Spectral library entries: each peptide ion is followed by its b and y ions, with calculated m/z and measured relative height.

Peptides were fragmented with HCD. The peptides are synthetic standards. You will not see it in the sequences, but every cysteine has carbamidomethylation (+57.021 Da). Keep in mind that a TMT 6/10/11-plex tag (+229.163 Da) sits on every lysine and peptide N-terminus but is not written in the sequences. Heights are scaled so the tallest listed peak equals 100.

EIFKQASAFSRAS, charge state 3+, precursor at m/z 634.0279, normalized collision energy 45
[106.050, 6.0] (y1)
[177.087, 7.0] (y2)
[333.188, 9.0] (y3)
[359.213, 100.0] (b1)
[420.220, 10.0] (y4)
[472.297, 45.0] (b2)
[488.815, 30.0] (b4^2+)
[552.845, 27.0] (b5^2+)
[567.289, 7.0] (y5)
[588.363, 27.0] (b6^2+)
[619.365, 22.0] (b3)
[631.879, 42.0] (b7^2+)
[638.326, 12.0] (y6)
[641.359, 3.0] (y10^2+)
[667.398, 26.0] (b8^2+)
[714.893, 7.0] (y11^2+)
[725.358, 15.0] (y7)
[740.932, 7.0] (b9^2+)
[771.435, 7.0] (y12^2+)
[784.448, 6.0] (b10^2+)
[796.395, 18.0] (y8)

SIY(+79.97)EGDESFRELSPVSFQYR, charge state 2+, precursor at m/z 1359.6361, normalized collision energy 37
[175.119, 97.0] (y1)
[317.202, 75.0] (b1)
[338.182, 35.0] (y2)
[430.286, 60.0] (b2)
[466.241, 17.0] (y3)
[613.309, 28.0] (y4)
[673.316, 23.0] (b3)
[700.341, 42.0] (y5)
[802.359, 31.0] (b4)
[808.415, 20.0] (y13^2+)
[859.380, 15.0] (b5)
[872.936, 100.0] (y14^2+)
[896.462, 79.0] (y7)
[958.961, 50.0] (y16^2+)
[974.407, 97.0] (b6)
[983.495, 51.0] (y8)
[1023.482, 28.0] (y17^2+)
[1096.579, 55.0] (y9)
[1103.450, 18.0] (b7)
[1225.621, 49.0] (y10)
[1744.865, 28.0] (y14)

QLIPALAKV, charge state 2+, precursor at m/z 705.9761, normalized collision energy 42
[330.236, 24.0] (y4^2+)
[358.229, 91.0] (b1)
[414.281, 1.0] (y6^2+)
[471.313, 100.0] (b2)
[475.344, 18.0] (y2)
[546.381, 17.0] (y3)
[584.397, 49.0] (b3)
[659.465, 12.0] (y4)
[681.450, 2.0] (b4)
[730.502, 7.0] (y5)
[752.487, 6.0] (b5)
[827.555, 63.0] (y6)
[865.571, 4.0] (b6)
[936.608, 4.0] (b7)
[940.639, 8.0] (y7)
[1053.723, 4.0] (y8)

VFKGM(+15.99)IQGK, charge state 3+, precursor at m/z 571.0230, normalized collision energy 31
[329.239, 100.0] (b1)
[417.286, 66.7] (b3^2+)
[433.297, 100.0] (y2)
[445.797, 33.3] (b4^2+)
[519.315, 66.7] (b5^2+)
[561.356, 100.0] (y3)
[575.857, 33.3] (b6^2+)
[639.886, 33.3] (b7^2+)
[674.440, 66.7] (y4)
[691.915, 100.0] (y8^2+)

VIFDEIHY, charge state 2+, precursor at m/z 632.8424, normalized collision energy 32
[319.140, 58.0] (y2)
[329.239, 8.0] (b1)
[432.224, 6.0] (y3)
[442.323, 9.0] (b2)
[542.305, 24.0] (b7^2+)
[561.267, 3.0] (y4)
[589.391, 6.0] (b3)
[704.418, 33.0] (b4)
[833.461, 100.0] (b5)
[936.446, 2.0] (y7)
[946.545, 80.0] (b6)

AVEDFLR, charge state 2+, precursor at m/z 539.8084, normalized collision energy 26
[175.119, 38.0] (y1)
[288.203, 4.0] (y2)
[301.207, 8.0] (b1)
[400.276, 6.0] (b2)
[435.271, 93.0] (y3)
[529.318, 15.0] (b3)
[550.298, 11.0] (y4)
[644.345, 100.0] (b4)
[778.409, 11.0] (y6)
[791.414, 38.0] (b5)
[904.498, 39.0] (b6)

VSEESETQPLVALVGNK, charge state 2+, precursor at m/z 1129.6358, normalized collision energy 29
[329.239, 22.0] (b1)
[376.276, 23.0] (y1)
[416.271, 8.0] (b2)
[490.319, 12.0] (y2)
[545.313, 15.0] (b3)
[547.340, 67.0] (y3)
[646.409, 34.0] (y4)
[674.356, 23.0] (b4)
[759.493, 30.0] (y5)
[761.388, 11.0] (b5)
[830.530, 57.0] (y6)
[890.430, 31.0] (b6)
[929.598, 18.0] (y7)
[991.478, 29.0] (b7)
[1042.682, 4.0] (y8)
[1119.537, 100.0] (b8)
[1139.735, 99.0] (y9)
[1216.589, 4.0] (b9)
[1267.794, 13.0] (y10)
[1329.674, 19.0] (b10)
[1368.841, 21.0] (y11)
[1428.742, 35.0] (b11)
[1497.884, 6.0] (y12)
[1499.779, 18.0] (b12)
[1584.916, 14.0] (y13)
[1612.863, 16.0] (b13)
[1711.932, 19.0] (b14)
[1713.958, 6.0] (y14)
[1768.953, 2.0] (b15)
[1843.001, 3.0] (y15)
[1882.996, 3.0] (b16)
[1930.033, 9.0] (y16)

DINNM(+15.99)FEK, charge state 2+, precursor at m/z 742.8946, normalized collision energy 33
[345.197, 100.0] (b1)
[376.276, 80.0] (y1)
[458.281, 40.0] (b2)
[505.318, 26.7] (y2)
[572.324, 33.3] (b3)
[652.387, 33.3] (y3)
[686.367, 33.3] (b4)
[799.422, 6.7] (y4)
[833.402, 6.7] (b5)
[913.465, 6.7] (y5)
[1027.508, 13.3] (y6)
[1109.513, 13.3] (b7)

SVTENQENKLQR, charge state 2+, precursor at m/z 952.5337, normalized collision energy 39
[175.119, 62.0] (y1)
[317.202, 74.0] (b1)
[416.271, 100.0] (b2)
[517.318, 33.0] (b3)
[629.857, 12.0] (y8^2+)
[646.361, 35.0] (b4)
[744.902, 38.0] (y10^2+)
[760.404, 13.0] (b5)
[773.519, 13.0] (y4)
[801.449, 16.0] (b10^2+)
[865.478, 33.0] (b11^2+)
[887.562, 30.0] (y5)
[888.462, 27.0] (b6)
[1016.605, 16.0] (y6)
[1131.548, 14.0] (b8)
[1258.707, 25.0] (y8)
[1488.797, 19.0] (y10)